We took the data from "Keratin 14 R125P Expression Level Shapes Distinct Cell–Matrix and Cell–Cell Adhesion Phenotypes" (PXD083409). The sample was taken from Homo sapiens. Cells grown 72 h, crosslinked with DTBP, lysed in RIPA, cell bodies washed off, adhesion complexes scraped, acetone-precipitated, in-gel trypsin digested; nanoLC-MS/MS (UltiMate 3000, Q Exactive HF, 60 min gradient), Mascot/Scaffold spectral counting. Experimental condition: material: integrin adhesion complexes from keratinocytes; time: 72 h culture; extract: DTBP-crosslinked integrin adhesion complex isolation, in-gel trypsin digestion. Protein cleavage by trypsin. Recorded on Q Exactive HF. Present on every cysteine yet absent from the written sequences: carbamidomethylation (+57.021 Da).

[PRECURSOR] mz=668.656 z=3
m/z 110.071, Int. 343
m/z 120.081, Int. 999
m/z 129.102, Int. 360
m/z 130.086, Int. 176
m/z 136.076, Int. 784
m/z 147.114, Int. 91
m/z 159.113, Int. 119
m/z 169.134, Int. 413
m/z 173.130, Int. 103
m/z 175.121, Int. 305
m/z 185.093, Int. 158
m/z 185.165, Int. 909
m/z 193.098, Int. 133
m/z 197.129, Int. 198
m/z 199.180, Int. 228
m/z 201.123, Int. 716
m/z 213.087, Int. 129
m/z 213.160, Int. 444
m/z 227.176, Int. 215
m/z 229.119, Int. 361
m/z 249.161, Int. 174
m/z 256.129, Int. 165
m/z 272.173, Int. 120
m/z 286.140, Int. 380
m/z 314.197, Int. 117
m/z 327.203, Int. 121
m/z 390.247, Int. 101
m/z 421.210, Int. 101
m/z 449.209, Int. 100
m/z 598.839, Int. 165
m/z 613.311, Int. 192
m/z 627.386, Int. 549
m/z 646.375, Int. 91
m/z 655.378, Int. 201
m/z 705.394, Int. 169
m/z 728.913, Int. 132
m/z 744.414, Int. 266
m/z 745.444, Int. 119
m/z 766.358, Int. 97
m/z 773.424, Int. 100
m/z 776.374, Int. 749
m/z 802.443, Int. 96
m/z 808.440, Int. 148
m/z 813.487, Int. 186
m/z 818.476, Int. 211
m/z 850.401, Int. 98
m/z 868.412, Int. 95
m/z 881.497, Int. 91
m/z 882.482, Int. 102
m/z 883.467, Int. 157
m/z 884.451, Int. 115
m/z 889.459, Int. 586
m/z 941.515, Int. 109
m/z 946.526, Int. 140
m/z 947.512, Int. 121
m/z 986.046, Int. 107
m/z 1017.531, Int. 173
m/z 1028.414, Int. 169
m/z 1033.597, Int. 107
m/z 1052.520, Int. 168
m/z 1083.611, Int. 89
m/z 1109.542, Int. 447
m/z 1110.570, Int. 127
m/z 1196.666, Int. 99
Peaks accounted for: y1 +R (175.121), y5 (627.386), y5^2+ (314.197), y7 +SV (813.487), b6 (766.358), b8 +M(+15.99)D (1028.414), Imm-F (120.081), Imm-Y (136.076)
Peptide: ERFEGFM(+15.99)DYSVPEILR - 90%
Modified residues: oxidation on M7
Molecular formula: C90H134N22O28S
Theoretical neutral mass: 2002.9459 Da
Taxon: Homo sapiens